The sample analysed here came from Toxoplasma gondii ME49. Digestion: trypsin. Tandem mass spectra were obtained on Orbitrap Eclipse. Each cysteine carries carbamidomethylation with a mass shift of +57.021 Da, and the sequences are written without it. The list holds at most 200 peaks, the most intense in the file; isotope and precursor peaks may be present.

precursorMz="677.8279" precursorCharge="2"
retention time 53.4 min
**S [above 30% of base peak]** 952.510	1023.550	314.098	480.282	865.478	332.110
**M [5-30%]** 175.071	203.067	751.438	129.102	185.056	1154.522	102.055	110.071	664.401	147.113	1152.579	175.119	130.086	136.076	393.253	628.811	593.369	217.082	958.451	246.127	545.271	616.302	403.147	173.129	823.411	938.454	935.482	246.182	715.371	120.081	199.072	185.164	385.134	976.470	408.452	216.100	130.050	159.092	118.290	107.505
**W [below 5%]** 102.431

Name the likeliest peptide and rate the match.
{"DSEASNSAISFVK": 0.99}

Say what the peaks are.
952.51 is y9; 1023.55 is y10; 314.10 is b3-18; 480.28 is y4; 865.48 is y8; 332.11 is b3; 175.07 is a2; 203.07 is b2; 751.44 is y7; 129.10 is y1-18; 185.06 is b2-18; 102.06 is imm E; 664.40 is y6; 147.11 is y1; 130.09 is y1-17; 393.25 is y3; 593.37 is y5; 217.08 is internal-SE; 403.15 is b4; 935.48 is y9-17; 246.18 is y2; 120.08 is imm F; 199.07 is internal-SE-18; 385.13 is b4-18